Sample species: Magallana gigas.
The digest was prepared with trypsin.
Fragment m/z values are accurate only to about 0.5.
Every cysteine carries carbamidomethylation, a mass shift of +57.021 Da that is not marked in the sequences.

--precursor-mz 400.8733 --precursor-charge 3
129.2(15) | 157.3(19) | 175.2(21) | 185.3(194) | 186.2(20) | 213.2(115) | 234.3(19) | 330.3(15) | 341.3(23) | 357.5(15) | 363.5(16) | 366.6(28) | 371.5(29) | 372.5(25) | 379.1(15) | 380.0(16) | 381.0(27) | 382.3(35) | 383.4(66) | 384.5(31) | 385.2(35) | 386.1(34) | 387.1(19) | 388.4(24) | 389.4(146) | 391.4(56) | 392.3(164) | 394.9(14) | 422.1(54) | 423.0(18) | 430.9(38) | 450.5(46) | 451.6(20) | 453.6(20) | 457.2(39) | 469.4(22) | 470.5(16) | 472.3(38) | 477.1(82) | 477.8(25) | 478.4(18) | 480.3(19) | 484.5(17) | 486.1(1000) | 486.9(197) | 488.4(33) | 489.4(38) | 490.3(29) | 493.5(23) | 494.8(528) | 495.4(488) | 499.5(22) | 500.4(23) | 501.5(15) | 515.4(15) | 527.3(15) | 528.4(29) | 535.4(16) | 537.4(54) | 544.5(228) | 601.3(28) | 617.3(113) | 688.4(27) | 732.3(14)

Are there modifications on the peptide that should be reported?
None.

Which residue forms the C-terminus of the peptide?
Lysine, symbol K.

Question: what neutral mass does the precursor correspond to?
Evaluating 3 × (m/z − 1.00728) gives 1199.598 Da.

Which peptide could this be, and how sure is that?
LVQQMETHSK (almost certain)

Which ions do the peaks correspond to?
mz,ion
185.3,a2
213.2,b2
341.3,b3
430.9,y7(2+)
469.4,b4
472.3,y4
494.8,y8(2+)
544.5,y9(2+)
601.3,y5

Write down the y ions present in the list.
y4, y5, y7, y8 and y9.